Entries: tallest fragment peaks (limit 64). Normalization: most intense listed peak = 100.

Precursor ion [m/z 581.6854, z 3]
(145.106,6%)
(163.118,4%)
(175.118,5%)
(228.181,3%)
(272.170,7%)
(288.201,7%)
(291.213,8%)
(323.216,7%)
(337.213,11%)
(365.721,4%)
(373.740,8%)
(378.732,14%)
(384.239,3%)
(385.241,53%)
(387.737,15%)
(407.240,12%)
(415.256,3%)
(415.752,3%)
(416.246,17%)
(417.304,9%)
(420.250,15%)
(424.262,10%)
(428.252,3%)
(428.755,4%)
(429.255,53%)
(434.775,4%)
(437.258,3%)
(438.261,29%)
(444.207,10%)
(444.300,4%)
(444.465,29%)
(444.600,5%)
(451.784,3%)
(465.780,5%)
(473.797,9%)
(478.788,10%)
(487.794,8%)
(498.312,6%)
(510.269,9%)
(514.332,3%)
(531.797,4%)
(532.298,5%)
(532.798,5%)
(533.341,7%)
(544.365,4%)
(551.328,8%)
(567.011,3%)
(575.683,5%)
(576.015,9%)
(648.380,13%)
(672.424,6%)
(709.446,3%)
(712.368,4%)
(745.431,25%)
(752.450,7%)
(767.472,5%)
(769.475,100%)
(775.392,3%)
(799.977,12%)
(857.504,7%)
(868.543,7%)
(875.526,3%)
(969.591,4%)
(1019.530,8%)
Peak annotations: y1+ at 175.118 | y2+ at 272.170 | y3+ at 544.365 | y4+ at 672.424 | y5+ at 769.475 | y5++ at 385.241 | y6+ at 868.543 | y6++ at 434.775 | y7+ at 969.591 | b1+ at 417.304 | b3++ at 337.213 | b4++ at 387.737 | b5++ at 438.261 | b6++ at 487.794 | y5-NH3+ at 752.450 | b4-H2O++ at 378.732 | b5-H2O+ at 857.504 | b5-H2O++ at 429.255 | b6-H2O++ at 478.788 | precursor-H2O+++ at 575.683 | precursor-NH3+++ at 576.015 | internal-PQK(+144.10) at 498.312 | tag ion at 145.106
Putative peptide: (+144.10)-K(+144.10)QQTTVPQK(+144.10)PR, 0.99
Error: -10.6 ppm | Matched intensity: 56% | Bonds covered: 9 of 10 | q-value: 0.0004 | Protein match: Polymerase delta-interacting protein 3 (POLDIP3, Q9BY77) | Order not shown by the fragments: none

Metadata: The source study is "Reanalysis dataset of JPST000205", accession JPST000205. organism=Homo sapiens. Cleavage enzyme: trypsin. Source instrument: LTQ Orbitrap Velos.